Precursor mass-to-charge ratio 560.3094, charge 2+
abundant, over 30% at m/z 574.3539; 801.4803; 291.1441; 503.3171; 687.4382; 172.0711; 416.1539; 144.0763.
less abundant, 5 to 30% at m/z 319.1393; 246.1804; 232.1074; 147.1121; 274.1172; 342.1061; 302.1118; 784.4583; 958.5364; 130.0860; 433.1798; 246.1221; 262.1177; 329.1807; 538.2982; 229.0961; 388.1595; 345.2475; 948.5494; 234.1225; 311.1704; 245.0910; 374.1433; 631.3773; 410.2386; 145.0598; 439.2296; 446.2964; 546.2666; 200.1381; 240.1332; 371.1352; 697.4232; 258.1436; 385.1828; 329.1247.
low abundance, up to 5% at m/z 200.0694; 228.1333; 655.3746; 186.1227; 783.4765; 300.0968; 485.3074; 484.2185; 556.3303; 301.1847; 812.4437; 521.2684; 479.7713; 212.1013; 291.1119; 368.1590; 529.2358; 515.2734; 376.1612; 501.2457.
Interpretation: [Carbamidomethyl]-NFNIAGTVVK (0.75)
Measured neutral mass: 1118.604 Da
Assigned peaks: 130.0860 y1-NH3, 144.0763 a1, 147.1121 y1, 172.0711 b1, 200.1381 internal NI-CO, 228.1333 internal NI, 234.1225 internal FN-CO, 240.1332 internal GTV-H2O, 246.1804 y2, 258.1436 internal GTV, 262.1177 internal FN, 291.1441 a2, 302.1118 b2-NH3, 319.1393 b2, 329.1807 internal AGTV, 345.2475 y3, 416.1539 b3-NH3, 433.1798 b3, 446.2964 y4, 485.3074 y5-H2O, 503.3171 y5, 529.2358 b4-NH3, 546.2666 b4, 574.3539 y6, 687.4382 y7, 783.4765 y8-H2O, 784.4583 y8-NH3, 801.4803 y8, 948.5494 y9

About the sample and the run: The sample under study is from Mus musculus. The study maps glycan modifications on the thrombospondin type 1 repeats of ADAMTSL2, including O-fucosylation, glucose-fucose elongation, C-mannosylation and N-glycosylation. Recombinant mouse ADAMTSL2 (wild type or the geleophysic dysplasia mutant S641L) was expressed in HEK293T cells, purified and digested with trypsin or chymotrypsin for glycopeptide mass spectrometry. Recorded for this sample: strain: HEK293T (expression host); material: purified recombinant ADAMTSL2-Myc-6xHis protein. Proteolysis was carried out with trypsin. Fragmentation by HCD; spectra measured on Q Exactive.